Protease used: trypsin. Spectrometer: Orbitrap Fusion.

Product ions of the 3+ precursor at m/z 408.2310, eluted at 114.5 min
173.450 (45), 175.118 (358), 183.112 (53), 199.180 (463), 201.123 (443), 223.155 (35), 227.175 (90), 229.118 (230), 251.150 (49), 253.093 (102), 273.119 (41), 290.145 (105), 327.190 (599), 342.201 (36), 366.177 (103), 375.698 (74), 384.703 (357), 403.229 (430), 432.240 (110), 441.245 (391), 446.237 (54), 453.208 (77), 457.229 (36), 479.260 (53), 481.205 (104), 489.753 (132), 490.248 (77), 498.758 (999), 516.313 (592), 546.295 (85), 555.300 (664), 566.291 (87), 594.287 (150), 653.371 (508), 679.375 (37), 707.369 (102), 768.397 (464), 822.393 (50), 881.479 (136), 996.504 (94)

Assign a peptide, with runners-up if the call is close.
ILDLDHLLDR
Estimated confidence: 99%

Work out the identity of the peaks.
175.118: y1+
199.180: a2+
201.123: int LD-CO
223.155: int HL-CO
227.175: b2+
229.118: int LD
251.150: int HL
253.093: int DH
273.119: y2-NH3+
290.145: y2+
327.190: y5++
342.201: b3+
366.177: int LDH
375.698: y6-H2O++
384.703: y6++
403.229: y3+
432.240: y7-H2O++
441.245: y7++
457.229: int LDLD
479.260: int LDHL
481.205: int DLDH
489.753: y8-H2O++
490.248: y8-NH3++
498.758: y8++
516.313: y4+
546.295: y9-H2O++
555.300: y9++
653.371: y5+
679.375: a6+
707.369: b6+
768.397: y6+
881.479: y7+
996.504: y8+

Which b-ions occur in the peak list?
b2, b3 and b6.